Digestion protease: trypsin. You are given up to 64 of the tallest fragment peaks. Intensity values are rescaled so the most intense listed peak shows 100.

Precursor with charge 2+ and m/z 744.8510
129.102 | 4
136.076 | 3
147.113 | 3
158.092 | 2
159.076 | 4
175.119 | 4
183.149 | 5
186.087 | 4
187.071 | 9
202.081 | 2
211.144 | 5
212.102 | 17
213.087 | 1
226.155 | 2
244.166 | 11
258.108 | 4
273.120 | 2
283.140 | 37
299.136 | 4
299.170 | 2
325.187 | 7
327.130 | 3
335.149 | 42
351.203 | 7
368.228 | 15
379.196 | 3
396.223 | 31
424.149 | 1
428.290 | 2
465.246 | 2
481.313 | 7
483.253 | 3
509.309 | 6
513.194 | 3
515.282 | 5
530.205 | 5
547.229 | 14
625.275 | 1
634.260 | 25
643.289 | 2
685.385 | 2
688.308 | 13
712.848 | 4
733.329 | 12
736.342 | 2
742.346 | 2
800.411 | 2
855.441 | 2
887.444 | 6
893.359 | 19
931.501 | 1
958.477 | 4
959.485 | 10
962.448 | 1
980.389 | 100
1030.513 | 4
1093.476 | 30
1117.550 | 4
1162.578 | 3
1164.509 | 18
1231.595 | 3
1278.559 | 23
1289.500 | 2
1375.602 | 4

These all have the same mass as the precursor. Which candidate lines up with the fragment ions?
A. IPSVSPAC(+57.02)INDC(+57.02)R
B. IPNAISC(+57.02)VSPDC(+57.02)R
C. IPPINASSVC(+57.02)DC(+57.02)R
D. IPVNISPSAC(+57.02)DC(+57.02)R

B (IPNAISC(+57.02)VSPDC(+57.02)R).

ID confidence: confident, 99%
Peak labels:
y1-NH3 158.092
y1 175.119
a2 183.149
int(NA) 186.087
b2 211.144
int(PN) 212.102
int(PD) 213.087
int(PNA) 283.140
int(NAI) 299.170
b3 325.187
y2 335.149
a4 368.228
b4-NH3 379.196
b4 396.223
a5 481.313
int(PNAIS) 483.253
b5 509.309
y4-NH3 530.205
y4 547.229
y5 634.260
int(PNAISC(+57.02)) 643.289
y12++ 688.308
y6 733.329
precursor-NH3++ 736.342
b8 855.441
y7 893.359
y8 980.389
y9 1093.476
y10 1164.509
y11 1278.559
y12 1375.602
Likely also present: DAANSAASDAADALPK (2+), giving y1 147.113, b2 187.071, y2 244.166, b3 258.108, y7 685.385, y8 800.411, y9 887.444, y10 958.477